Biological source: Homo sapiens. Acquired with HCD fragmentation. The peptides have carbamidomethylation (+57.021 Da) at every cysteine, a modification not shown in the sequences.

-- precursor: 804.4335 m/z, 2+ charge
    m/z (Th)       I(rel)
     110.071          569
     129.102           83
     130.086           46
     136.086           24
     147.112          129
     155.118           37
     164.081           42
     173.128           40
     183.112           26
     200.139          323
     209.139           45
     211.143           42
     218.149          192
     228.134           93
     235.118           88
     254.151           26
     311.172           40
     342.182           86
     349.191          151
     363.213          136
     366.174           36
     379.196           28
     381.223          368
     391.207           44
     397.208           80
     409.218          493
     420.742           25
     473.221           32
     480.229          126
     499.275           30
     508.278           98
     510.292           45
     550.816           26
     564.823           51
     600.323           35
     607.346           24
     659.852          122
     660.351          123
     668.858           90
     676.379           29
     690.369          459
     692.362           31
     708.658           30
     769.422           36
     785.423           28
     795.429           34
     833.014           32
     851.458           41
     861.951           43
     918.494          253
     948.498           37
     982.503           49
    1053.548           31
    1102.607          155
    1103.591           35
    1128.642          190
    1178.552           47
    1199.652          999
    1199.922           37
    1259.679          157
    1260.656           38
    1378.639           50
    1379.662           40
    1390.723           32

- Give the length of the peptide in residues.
  Length: 15 residues.

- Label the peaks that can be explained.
  147.112	y(1) +K
218.149	y(2) +A
349.191	y(3) +M
480.229	y(4) +M
690.369	y(6) +PL
1102.607	y(10)
1199.652	y(11) +P
600.323	y(11)²⁺
668.858	y(12)²⁺ +H
409.218	b(4)
676.379	b(7) +PGL
918.494	b(9) +EL
508.278	b(10)²⁺ +P
1128.642	b(11) +L
564.823	b(11)²⁺
1259.679	b(12) +M
1390.723	b(13) +M
129.102	y(1)-H2O
130.086	y(1)-NH3
200.139	y(2)-H2O
659.852	y(12)-H2O²⁺
660.351	y(12)-NH3²⁺
254.151	b(3)-H2O
391.207	b(4)-H2O
499.275	b(10)-H2O²⁺
381.223	a(4)
795.429	precursor-H2O²⁺
211.143	internal LP
235.118	internal HP
342.182	internal PLM
397.208	internal PGLE
473.221	internal PLMM
510.292	internal PGLEL
607.346	internal PGLELP
110.071	imm. H

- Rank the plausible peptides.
  ATVHPGLELPLMMAK
Confidence: 0.99
Could also be: none found

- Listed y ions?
  y1, y2, y3, y4, y6, y10, y11 and y12.

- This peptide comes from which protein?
  Phosphoribosyl pyrophosphate synthase-associated protein 1 (PRPSAP1, Q14558), residues 222 to 236.